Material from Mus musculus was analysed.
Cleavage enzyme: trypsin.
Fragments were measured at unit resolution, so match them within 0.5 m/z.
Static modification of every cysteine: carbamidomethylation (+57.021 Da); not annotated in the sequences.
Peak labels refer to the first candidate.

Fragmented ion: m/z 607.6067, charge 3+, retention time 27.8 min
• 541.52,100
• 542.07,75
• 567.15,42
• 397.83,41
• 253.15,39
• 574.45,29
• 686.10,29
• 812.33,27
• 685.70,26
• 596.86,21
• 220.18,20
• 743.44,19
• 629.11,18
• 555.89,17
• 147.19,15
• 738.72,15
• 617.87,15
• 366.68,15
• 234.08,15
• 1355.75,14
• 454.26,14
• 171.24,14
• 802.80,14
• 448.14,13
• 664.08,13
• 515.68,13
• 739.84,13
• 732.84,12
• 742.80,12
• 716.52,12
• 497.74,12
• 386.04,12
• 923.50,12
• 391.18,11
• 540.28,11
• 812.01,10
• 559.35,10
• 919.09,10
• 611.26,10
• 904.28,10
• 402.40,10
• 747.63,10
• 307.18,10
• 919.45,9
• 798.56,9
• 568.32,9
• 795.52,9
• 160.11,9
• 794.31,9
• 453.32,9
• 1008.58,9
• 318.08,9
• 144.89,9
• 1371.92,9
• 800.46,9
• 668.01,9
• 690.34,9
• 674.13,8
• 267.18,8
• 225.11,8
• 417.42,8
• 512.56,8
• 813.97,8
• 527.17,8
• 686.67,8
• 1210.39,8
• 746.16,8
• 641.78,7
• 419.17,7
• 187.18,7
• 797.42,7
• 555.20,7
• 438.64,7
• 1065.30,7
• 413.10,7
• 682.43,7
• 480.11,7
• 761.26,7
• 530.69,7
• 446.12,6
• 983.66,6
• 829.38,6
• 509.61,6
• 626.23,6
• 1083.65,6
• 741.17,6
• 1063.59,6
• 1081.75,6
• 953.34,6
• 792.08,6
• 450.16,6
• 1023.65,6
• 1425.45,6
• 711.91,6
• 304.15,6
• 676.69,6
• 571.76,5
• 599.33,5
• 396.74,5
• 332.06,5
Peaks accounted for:
147.19 y1
307.18 y2
567.15 y4
794.31 y6
397.83 y6²⁺
923.50 y7
541.52 y9²⁺
1210.39 y10
686.10 y11²⁺
743.44 y12²⁺
812.33 y13²⁺
611.26 b5
797.42 b7
1063.59 y9-H2O
171.24 a2
453.32 y7-H2O²⁺ or y3-NH3
568.32 y4 13C
What it could be:
- VVHDCEGTEARPYCK (0.99)
PTMs: only the fixed ones | Theoretical neutral mass: 1819.7982 Da | Precursor error: +0.1 ppm | Bonds covered: 11 of 14 | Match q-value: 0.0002